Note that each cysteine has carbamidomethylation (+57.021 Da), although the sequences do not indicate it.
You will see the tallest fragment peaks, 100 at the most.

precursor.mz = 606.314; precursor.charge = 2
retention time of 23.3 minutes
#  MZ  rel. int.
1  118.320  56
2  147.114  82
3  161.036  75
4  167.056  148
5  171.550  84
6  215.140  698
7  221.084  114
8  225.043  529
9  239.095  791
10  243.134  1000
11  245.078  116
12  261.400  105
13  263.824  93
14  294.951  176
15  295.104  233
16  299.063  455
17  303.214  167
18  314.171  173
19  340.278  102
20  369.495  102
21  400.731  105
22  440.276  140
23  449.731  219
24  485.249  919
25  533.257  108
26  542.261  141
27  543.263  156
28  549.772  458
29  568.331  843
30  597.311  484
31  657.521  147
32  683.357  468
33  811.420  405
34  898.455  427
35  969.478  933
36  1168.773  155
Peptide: LEASQDGAHRK
How sure: almost certain
PTMs: none; Elemental formula: C49H82N18O18; Intensity explained: 66%; Bonds covered: 9 of 10; Source protein: Protein-cysteine N-palmitoyltransferase HHAT-like protein (HHATL, Q9HCP6); Residues: 31-41; Species: Homo sapiens; Order not fixed by the main ion series: G7-A8
Peaks accounted for:
mz,ion
147.114,y1
303.214,y2
440.276,y3
568.331,y5
683.357,y6
811.420,y7
898.455,y8
449.731,y8^2
969.478,y9
485.249,y9^2
549.772,y10^2
243.134,b2
314.171,b3
533.257,b10^2
215.140,a2
597.311,p-18^2

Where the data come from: Species of origin: Homo sapiens. Fragmentation mode: HCD.